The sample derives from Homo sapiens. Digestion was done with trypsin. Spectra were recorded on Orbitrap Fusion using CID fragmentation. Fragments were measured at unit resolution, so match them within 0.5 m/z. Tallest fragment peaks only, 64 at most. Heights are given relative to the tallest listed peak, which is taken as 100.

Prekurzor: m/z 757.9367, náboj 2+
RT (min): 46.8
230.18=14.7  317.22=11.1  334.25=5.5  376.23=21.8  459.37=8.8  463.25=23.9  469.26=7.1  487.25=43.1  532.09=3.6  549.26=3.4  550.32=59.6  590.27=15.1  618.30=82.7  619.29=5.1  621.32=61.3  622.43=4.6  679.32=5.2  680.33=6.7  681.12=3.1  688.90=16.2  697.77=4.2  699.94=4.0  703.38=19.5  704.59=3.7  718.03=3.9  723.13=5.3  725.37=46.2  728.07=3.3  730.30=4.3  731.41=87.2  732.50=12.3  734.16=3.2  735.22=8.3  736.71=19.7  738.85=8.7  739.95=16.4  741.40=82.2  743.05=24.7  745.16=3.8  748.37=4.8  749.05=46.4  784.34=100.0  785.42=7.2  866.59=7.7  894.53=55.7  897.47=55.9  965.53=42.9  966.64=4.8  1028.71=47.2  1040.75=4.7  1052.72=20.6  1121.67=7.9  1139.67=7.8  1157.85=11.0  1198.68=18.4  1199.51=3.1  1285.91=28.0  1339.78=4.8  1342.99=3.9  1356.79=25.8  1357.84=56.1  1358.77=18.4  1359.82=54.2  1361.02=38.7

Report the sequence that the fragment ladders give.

Precursor: m/z 757.9367; charge: 2+; neutral mass: 1513.859 Da.

In the y series, reading runs from the C-terminus and begins at water plus a proton (19.018):
y1 376.23: +357.21 = K(+229.16)
y2 463.25: +87.02 = S
y3 550.32: +87.07 = S
y4 621.32: +71.00 = A
y5 784.34: +163.02 = Y
y6 897.47: +113.13 = L/I
y7 1028.71: +131.24 = M
y ion 1198.68: +169.97 = a gap consistent with A + V, or G + L/I
Delta (MH+ - last y): 316.19 = S with the terminal +229.16

From the N-terminus, the b series, with one proton (1.007) as its origin:
b1 317.22: +316.21 = S with the terminal +229.16
b ion 487.25: +170.03 = a gap consistent with A + V, or G + L/I
b ion 618.30: +131.05 = M
b ion 731.41: +113.11 = L/I
b ion 894.53: +163.12 = Y
b ion 965.53: +71.00 = A
b ion 1052.72: +87.19 = S
b ion 1139.67: +86.95 = S
From: last b ion; to: whole peptide (MH+ - H2O); difference: 357.19 = K(+229.16)

That gives [+229.1629]-S{170.03}MLYASSK[+229.1629]; these steps do not settle the rest. L stands for leucine or isoleucine, which have the same mass.

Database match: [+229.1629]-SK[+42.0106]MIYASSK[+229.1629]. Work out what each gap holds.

The gap of 170.03 is K[+42.0106], calculated 170.106.
Peptide mass: 1513.858 Da (calculated).

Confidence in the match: very high
Peak annotations:
784.34 y5
731.41 b4
618.30 b3
621.32 y4
550.32 y3
897.47 y6
894.53 b5
1028.71 y7
749.05 prec-H2O 2+
487.25 b2
965.53 b6
463.25 y2
376.23 y1
1052.72 b7
703.38 a4
1198.68 y8
590.27 a3
732.50 b4 isotope
317.22 b1
459.37 a2
1121.67 b8-H2O
1139.67 b8
785.42 y5 isotope
469.26 b2-H2O
619.29 b3 isotope
966.64 b6 isotope
622.43 y4 isotope
1199.51 y8 isotope